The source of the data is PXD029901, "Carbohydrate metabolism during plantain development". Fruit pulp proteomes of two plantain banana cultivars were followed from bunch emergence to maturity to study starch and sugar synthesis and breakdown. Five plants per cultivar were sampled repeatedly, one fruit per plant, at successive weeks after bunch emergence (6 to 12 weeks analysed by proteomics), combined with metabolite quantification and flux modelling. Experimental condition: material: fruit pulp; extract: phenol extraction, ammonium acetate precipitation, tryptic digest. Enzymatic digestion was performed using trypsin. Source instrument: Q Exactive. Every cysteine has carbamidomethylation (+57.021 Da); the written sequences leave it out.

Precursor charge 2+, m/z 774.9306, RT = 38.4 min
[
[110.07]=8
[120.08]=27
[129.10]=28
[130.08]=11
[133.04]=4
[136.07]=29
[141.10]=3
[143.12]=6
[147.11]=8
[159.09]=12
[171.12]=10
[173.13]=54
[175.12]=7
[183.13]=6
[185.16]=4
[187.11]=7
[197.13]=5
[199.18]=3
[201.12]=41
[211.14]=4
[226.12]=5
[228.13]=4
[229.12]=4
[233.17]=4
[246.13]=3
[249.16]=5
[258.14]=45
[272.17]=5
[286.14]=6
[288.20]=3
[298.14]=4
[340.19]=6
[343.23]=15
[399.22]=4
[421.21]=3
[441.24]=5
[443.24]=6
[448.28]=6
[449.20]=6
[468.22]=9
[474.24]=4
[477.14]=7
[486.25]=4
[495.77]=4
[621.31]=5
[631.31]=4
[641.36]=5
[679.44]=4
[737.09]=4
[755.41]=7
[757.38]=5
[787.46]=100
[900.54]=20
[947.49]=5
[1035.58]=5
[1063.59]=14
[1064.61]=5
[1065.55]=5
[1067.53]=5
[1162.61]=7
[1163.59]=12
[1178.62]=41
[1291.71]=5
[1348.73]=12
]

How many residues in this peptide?
Residue count: 14.

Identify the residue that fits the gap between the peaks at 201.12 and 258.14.
Measured gap 57.02 versus residue mass 57.02: a match to glycine (G).

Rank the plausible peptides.
SLGLDYIPLETSIK (confidence 99%)

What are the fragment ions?
y1 147.11; y4 448.28; y7 787.46; y8 900.54; y9 1063.59; y10 1178.62; y11 1291.71; y12 1348.73; b2 201.12; b3 258.14; b5 486.25; y1-H2O 129.10; y1-NH3 130.08; b6-H2O 631.31; a2 173.13; int IP 211.14; int LD 229.12; int GLD 286.14; int PLE 340.19; int LGLD 399.22; int GLDY 449.20; Imm-Y 136.07